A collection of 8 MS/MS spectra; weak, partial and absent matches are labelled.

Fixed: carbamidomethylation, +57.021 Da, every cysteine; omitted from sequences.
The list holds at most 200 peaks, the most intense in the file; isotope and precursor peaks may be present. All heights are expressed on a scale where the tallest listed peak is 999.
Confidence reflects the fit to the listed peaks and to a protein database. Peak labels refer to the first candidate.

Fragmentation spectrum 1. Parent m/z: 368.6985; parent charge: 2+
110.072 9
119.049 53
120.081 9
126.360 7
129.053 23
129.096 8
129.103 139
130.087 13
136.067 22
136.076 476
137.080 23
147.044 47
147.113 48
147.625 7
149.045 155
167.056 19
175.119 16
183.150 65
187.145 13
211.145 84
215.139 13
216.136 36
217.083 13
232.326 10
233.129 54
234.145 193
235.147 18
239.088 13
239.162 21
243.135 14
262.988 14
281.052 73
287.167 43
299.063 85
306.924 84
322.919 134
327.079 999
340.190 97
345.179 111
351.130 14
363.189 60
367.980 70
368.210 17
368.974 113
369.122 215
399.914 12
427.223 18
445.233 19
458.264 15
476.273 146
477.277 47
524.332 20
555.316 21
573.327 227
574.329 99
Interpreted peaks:
147.113	y1
234.145	y2
363.189	y3
476.273	y4
573.327	y5
287.167	y5++
129.103	y1-H2O
130.087	y1-NH3
216.136	y2-H2O
345.179	y3-H2O
458.264	y4-H2O
555.316	y5-H2O
233.129	a2
340.190	int PLE
427.223	int PLES
136.076	Imm-Y
137.080	Imm-Y isotope
235.147	y2 isotope
477.277	y4 isotope
574.329	y5 isotope
Leading candidate: YPLESK (confidence 99%)
Modified residues: none
Formula: C34H53N7O11
Precursor neutral mass: 735.382 Da

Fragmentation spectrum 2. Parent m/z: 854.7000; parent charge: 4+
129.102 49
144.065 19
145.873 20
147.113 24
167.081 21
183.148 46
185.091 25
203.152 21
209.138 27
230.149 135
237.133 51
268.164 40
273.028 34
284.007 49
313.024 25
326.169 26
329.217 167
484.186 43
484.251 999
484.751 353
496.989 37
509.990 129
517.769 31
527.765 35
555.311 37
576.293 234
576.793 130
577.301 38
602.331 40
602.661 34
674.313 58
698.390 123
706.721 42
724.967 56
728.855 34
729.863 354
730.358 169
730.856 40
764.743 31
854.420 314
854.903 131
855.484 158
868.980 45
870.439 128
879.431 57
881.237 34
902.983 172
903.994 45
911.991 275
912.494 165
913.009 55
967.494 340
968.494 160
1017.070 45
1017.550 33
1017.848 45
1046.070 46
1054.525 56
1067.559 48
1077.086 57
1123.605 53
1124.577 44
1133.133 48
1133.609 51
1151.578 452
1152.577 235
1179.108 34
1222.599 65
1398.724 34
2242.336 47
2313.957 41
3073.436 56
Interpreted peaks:
147.113	y1
674.313	y7
870.439	y9
967.494	y10
484.251	y10++
1054.525	y11
527.765	y11++
1151.578	y12
576.293	y12++
230.149	b2
329.217	b3
555.311	b5
698.390	b13++
911.991	b18++
1017.070	b20++
129.102	y1-H2O
902.983	b18-H2O++
1123.605	b23-H2O++
167.081	int PS-H2O
185.091	int PS
268.164	int PIG
326.169	int VPE
484.751	y10++ isotope
576.793	y12++ isotope
912.494	b18++ isotope
968.494	y10 isotope
1152.577	y12 isotope
Leading candidate: TKVPEVTKPSLSQPTAASPIGSSPSPPVNGGNNAK picked at isotope +1 (confidence 90%)
Modified residues: none
Formula: C147H244N42O51
Precursor neutral mass: 3414.771 Da (M+1 peak)

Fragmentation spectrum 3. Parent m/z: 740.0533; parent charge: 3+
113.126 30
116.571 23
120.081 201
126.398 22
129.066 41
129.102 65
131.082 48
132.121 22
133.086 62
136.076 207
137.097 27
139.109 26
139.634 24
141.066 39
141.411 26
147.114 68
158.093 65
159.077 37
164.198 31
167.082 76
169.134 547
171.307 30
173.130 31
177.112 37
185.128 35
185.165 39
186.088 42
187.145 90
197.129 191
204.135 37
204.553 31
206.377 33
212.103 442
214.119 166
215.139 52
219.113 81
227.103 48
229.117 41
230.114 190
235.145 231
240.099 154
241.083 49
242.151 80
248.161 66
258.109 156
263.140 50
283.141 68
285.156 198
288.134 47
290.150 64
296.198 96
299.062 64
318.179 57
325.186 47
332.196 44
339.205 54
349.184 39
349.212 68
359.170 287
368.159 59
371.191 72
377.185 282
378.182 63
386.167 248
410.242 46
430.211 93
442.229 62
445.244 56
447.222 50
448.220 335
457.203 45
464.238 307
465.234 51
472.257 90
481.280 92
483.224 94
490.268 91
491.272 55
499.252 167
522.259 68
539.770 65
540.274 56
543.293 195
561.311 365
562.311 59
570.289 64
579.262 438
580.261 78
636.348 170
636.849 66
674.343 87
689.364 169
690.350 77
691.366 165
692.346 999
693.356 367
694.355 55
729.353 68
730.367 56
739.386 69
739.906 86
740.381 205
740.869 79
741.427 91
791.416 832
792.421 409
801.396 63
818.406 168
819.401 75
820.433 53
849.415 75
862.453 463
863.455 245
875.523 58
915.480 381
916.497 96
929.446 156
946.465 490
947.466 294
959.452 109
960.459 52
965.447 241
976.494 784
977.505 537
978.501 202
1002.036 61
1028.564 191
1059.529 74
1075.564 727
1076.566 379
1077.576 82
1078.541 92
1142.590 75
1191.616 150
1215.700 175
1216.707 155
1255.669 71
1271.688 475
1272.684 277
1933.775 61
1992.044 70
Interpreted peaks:
147.114	y1
248.161	y2
349.212	y3
464.238	y4
579.262	y5
692.346	y6
791.416	y7
862.453	y8
976.494	y9
1075.564	y10
1271.688	y12
636.348	y12++
159.077	b2
230.114	b3
377.185	b4
448.220	b5
561.311	b6
689.364	b7
818.406	b8
946.465	b9
1142.590	b11
129.102	y1-H2O
674.343	y6-H2O
691.366	y13-H2O++
141.066	b2-H2O
212.103	b3-H2O
359.170	b4-H2O
430.211	b5-H2O
543.293	b6-H2O
929.446	b9-NH3
131.082	a2
158.093	int NA-CO
169.134	int PV-CO
185.128	int AL
186.088	int NA
197.129	int PV
214.119	int VN
219.113	int AF
229.117	int ID
240.099	int QE-H2O
242.151	int LQ
258.109	int QE
285.156	int VNA
290.150	int AFA
296.198	int PVV
325.186	int QPV
332.196	int FAL
368.159	int QEQ-H2O
371.191	int LQE
386.167	int QEQ
410.242	int PVVN
442.229	int ALQE
481.280	int PVVNA
483.224	int QEQP
499.252	int LQEQ
120.081	Imm-F
562.311	b6 isotope
580.261	y5 isotope
636.849	y12++ isotope
792.421	y7 isotope
819.401	b8 isotope
863.455	y8 isotope
947.466	b9 isotope
977.505	y9 isotope
978.501	y9 2nd isotope
1076.566	y10 isotope
1077.576	y10 2nd isotope
1272.684	y12 isotope
Leading candidate: ASAFALQEQPVVNAVIDDTTK picked at isotope +1 (confidence 90%)
Modified residues: none
Formula: C97H157N25O34
Precursor neutral mass: 2217.138 Da (M+1 peak)

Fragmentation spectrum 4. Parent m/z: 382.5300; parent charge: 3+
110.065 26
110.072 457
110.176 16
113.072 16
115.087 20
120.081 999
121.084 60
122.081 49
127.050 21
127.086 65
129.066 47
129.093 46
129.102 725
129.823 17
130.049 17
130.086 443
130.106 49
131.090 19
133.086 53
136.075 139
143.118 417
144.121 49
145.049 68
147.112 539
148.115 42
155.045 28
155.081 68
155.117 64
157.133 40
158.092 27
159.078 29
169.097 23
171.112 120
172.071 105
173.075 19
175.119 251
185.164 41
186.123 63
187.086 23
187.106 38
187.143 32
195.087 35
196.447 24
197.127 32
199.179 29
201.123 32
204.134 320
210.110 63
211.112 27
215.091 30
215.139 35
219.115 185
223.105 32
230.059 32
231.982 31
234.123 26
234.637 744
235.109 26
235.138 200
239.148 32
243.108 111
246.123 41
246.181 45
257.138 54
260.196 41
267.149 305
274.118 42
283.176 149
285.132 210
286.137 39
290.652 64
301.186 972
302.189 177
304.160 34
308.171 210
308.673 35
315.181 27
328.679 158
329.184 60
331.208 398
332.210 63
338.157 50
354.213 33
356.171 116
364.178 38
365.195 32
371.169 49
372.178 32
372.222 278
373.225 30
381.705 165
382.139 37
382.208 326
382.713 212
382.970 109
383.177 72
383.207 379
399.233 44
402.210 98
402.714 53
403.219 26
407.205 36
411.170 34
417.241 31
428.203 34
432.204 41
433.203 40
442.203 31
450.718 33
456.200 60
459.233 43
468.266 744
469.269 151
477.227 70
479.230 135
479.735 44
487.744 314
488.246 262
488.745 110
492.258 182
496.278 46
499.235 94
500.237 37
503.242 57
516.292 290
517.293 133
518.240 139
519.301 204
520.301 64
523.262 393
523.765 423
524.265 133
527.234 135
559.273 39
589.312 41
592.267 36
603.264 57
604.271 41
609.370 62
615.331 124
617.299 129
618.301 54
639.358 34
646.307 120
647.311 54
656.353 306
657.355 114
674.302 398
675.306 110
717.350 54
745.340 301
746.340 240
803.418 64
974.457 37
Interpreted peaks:
147.112	y1
204.134	y2
301.186	y3
372.222	y4
656.353	y6
328.679	y6++
803.418	y7
402.210	y7++
459.233	y8++
487.744	y9++
523.262	y10++
171.112	b2
129.102	y1-H2O
130.086	y1-NH3
186.123	y2-H2O
187.106	y2-NH3
283.176	y3-H2O
354.213	y4-H2O
450.718	y8-NH3++
479.230	y9-NH3++
143.118	a2
127.086	int PG-CO
129.066	int AG
155.081	int PG
169.097	int AP
172.071	int GN
243.108	int AGN
257.138	int FH-CO
285.132	int FH
356.171	int HFA
432.204	int FHF
456.200	int GNFH
503.242	int FHFA
110.072	Imm-H
120.081	Imm-F
121.084	Imm-F isotope
131.090	y1-NH3 isotope
144.121	a2 isotope
148.115	y1 isotope
173.075	int GN isotope
286.137	int FH isotope
302.189	y3 isotope
373.225	y4 isotope
402.714	y7++ isotope
403.219	y7++ 2nd isotope
479.735	y9-NH3++ isotope
488.246	y9++ isotope
488.745	y9++ 2nd isotope
523.765	y10++ isotope
524.265	y10++ 2nd isotope
657.355	y6 isotope
Leading candidate: VAGNFHFAPGK picked at isotope +1 (confidence 85%) or VAGN(+0.98)FHFAPGK (confidence 5%)
The extra dalton could be deamidation or an isotope peak.
Modified residues: none
Formula: C54H77N15O13
Precursor neutral mass: 1144.568 Da (M+1 peak)

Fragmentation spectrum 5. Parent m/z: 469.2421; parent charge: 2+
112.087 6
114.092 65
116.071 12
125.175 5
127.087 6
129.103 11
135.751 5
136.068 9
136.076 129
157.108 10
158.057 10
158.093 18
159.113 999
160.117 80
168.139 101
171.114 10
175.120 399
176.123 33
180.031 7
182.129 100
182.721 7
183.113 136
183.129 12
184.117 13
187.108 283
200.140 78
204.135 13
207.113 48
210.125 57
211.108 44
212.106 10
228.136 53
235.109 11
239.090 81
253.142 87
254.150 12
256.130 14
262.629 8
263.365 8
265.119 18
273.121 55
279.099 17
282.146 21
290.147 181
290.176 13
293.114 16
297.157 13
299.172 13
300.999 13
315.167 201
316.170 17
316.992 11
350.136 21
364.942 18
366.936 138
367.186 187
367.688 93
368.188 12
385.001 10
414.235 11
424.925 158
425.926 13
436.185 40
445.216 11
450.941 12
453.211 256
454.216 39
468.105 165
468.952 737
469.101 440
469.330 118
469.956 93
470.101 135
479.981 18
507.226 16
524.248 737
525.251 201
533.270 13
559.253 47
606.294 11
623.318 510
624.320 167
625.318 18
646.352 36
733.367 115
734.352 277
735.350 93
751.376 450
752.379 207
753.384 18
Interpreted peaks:
175.120	y1
290.147	y2
453.211	y3
524.248	y4
262.629	y4++
623.318	y5
751.376	y6
187.108	b2
315.167	b3
414.235	b4
157.108	y1-H2O
158.093	y1-NH3
273.121	y2-NH3
436.185	y3-NH3
507.226	y4-NH3
606.294	y5-NH3
733.367	y6-H2O
734.352	y6-NH3
367.186	y6-H2O++
297.157	b3-H2O
159.113	a2
171.114	int VA
200.140	int VQ-CO
207.113	int AY-CO
228.136	int VQ
235.109	int AY
279.099	int YD
299.172	int QVA
350.136	int AYD
112.087	Imm-R-NH3
136.076	Imm-Y
160.117	a2 isotope
176.123	y1 isotope
316.170	b3 isotope
367.688	y6-H2O++ isotope
368.188	y6-H2O++ 2nd isotope
454.216	y3 isotope
525.251	y4 isotope
624.320	y5 isotope
625.318	y5 2nd isotope
735.350	y6-NH3 isotope
752.379	y6 isotope
753.384	y6 2nd isotope
Leading candidate: SVQVAYDR (confidence 99%)
Modified residues: none
Formula: C40H64N12O14
Precursor neutral mass: 936.470 Da

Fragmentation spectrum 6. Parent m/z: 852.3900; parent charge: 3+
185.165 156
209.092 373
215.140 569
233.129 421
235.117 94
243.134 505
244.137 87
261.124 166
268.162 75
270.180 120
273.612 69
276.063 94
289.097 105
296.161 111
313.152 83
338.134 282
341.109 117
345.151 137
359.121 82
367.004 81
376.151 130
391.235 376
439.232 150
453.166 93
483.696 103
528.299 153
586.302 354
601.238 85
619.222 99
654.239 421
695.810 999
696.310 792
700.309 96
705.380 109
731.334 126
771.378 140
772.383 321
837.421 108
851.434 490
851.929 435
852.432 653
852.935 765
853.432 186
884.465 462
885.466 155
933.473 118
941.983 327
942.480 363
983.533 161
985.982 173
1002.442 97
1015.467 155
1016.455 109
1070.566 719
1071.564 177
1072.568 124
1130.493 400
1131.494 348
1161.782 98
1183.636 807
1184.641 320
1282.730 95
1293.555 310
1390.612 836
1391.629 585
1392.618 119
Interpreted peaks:
391.235	y3
528.299	y4
771.378	y6
884.465	y7
983.533	y8
1070.566	y9
1183.636	y10
1282.730	y11
985.982	y17++
933.473	y16-H2O++
209.092	b2-H2O
338.134	b3-H2O
453.166	b4-H2O
654.239	b6-H2O
341.109	int EDN-H2O
359.121	int EDN
885.466	y7 isotope
1071.564	y9 isotope
1072.568	y9 2nd isotope
1184.641	y10 isotope
Leading candidate: EPEDNSPN(+0.98)TCQVISVIQDHPFK (confidence 25%) or EPEDNSPNTCQ(+0.98)VISVIQDHPFK (confidence 20%) or EPEDNSPNTCQVISVIQDHPFK picked at isotope +1 (confidence 20%) or EPEDN(+0.98)SPNTCQVISVIQDHPFK (confidence 20%)
Precursor neutral mass: 2554.148 Da

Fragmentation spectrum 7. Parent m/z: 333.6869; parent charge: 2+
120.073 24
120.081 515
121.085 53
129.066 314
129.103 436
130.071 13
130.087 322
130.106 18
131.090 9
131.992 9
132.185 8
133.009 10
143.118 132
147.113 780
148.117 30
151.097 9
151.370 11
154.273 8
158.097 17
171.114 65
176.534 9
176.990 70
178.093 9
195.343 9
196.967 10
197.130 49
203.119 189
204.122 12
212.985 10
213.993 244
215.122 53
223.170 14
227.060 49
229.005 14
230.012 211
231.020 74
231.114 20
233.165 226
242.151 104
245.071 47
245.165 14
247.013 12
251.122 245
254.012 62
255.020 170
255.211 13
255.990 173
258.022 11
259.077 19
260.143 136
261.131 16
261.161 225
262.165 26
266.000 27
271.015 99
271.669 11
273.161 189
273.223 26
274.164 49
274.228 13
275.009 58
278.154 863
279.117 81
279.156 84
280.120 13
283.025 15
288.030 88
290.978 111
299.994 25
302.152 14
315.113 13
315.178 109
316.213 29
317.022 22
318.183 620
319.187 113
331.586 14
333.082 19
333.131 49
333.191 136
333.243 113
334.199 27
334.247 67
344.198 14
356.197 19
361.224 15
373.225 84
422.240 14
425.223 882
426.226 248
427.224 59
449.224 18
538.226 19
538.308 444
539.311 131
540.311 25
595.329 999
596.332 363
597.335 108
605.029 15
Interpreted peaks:
147.113	y1
278.154	y2
425.223	y3
538.308	y4
595.329	y5
129.066	b2
242.151	b3
129.103	y1-H2O
130.087	y1-NH3
260.143	y2-H2O
261.131	y2-NH3
143.118	int GL-CO
171.114	int GL
233.165	int LF-CO
251.122	int FM-CO
261.161	int LF
279.117	int FM
318.183	int GLF
449.224	int GLFM
120.081	Imm-F
121.085	Imm-F isotope
130.071	b2 isotope
130.106	y1-H2O isotope
131.090	y1-NH3 isotope
148.117	y1 isotope
262.165	int LF isotope
279.156	y2 isotope
280.120	int FM isotope
319.187	int GLF isotope
426.226	y3 isotope
539.311	y4 isotope
540.311	y4 2nd isotope
596.332	y5 isotope
597.335	y5 2nd isotope
Leading candidate: AGLFMK (confidence 98%)
Modified residues: none
Formula: C31H51N7O7S
Precursor neutral mass: 665.359 Da

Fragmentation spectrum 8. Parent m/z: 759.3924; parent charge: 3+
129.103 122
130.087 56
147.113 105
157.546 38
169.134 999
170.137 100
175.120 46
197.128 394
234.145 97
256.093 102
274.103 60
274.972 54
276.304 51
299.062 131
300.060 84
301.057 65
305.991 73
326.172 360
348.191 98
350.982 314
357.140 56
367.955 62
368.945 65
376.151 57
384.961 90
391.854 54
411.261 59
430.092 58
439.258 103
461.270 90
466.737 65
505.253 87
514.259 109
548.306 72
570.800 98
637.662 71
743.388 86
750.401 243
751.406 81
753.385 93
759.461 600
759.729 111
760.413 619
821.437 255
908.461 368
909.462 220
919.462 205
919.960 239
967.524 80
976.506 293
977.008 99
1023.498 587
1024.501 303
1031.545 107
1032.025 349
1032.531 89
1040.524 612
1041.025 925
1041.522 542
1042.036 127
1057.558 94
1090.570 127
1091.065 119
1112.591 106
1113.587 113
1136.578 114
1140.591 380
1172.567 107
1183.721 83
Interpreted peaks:
147.113	y1
234.145	y2
348.191	y3
461.270	y4
548.306	y5
750.401	y7
821.437	y8
908.461	y9
1023.498	y10
1136.578	y11
919.462	y17++
1040.524	y19++
197.128	b2
326.172	b3
439.258	b4
514.259	b9++
1140.591	b10
570.800	b10++
129.103	y1-H2O
130.087	y1-NH3
1032.025	y19-NH3++
505.253	b9-H2O++
169.134	a2
411.261	a4
1112.591	a10
753.385	precursor-H2O+++
256.093	int N(+0.98)SA-H2O
274.103	int N(+0.98)SA
170.137	a2 isotope
751.406	y7 isotope
909.462	y9 isotope
919.960	y17++ isotope
1024.501	y10 isotope
1032.531	y19-NH3++ isotope
1041.025	y19++ isotope
1041.522	y19++ 2nd isotope
1113.587	a10 isotope
Leading candidate: PVELSDRETLLN(+0.98)SATTSLNSK (confidence 99%)
Modified residues: deamidation on N12
Formula: C95H162N26O38
Precursor neutral mass: 2275.155 Da

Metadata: Sample source (organism): Homo sapiens. Digestion was done with trypsin. Frag. method: HCD.